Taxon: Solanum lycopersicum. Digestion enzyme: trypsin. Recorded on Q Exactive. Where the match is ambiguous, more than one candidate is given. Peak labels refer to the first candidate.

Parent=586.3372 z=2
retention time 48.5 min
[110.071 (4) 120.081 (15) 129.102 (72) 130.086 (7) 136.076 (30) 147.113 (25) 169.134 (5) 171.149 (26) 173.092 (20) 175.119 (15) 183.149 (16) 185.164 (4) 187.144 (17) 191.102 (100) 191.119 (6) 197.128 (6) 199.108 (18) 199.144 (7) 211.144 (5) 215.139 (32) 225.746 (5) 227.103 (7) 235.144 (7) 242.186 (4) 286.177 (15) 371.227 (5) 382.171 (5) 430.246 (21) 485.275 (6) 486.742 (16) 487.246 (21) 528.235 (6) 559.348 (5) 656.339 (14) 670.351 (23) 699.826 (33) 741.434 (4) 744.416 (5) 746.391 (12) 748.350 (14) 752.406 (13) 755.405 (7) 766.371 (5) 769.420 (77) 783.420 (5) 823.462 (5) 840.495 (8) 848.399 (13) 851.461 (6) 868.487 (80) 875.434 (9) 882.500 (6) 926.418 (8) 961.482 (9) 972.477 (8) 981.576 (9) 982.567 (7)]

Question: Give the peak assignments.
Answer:
| m/z | ion |
|---|---|
| 191.102 | y2 +TA |
| 242.186 | b2 +IK |
| 371.227 | b3 +E |
| 485.275 | b4 +N |
| 670.351 | b7 +GGA |
| 769.420 | b8 +V |
| 868.487 | b9 +V |
| 981.576 | b10 +L |
| 173.092 | y2-H2O |
| 286.177 | y3-H2O |
| 851.461 | b9-NH3 |
| 840.495 | a9 |

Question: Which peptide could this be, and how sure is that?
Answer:
  IKENGGAVVLTA (very high, 99%)

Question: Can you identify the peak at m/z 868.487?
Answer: At m/z 868.487 the ion is b9, which denotes the first 9 residues (IKENGGAVV), charge 1+.